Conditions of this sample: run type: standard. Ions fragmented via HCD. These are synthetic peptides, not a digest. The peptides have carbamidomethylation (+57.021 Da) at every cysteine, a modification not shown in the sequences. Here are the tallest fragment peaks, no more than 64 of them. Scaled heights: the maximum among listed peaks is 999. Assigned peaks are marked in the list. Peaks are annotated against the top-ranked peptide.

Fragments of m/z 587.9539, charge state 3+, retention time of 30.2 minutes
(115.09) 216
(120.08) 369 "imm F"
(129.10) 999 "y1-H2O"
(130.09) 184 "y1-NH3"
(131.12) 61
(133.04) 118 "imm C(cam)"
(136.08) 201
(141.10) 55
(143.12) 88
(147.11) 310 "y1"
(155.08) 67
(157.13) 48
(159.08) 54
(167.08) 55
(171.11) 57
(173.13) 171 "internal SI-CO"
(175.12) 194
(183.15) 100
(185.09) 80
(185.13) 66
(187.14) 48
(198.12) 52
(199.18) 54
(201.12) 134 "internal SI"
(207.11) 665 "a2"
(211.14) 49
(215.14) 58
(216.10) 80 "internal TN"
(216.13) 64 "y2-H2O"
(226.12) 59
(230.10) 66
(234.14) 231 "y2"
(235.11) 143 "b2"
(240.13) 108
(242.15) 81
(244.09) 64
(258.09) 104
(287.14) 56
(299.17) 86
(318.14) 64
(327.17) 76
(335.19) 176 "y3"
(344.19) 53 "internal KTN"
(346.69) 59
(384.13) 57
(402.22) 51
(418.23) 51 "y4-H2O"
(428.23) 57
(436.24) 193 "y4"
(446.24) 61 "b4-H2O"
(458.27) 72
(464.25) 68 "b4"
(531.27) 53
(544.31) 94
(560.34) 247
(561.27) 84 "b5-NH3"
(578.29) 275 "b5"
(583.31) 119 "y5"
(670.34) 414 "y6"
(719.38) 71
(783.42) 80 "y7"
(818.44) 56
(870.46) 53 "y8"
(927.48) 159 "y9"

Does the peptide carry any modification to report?
No, nothing to report.

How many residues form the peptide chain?
A total of 16 residues.

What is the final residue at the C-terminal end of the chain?
Lysine, symbol K.

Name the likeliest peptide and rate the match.
SFKTNPCGSISFTTSK
Est. probability: 99%

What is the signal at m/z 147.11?
The ion observed at m/z 147.11 is y1. It represents the last residue (K), charge 1+.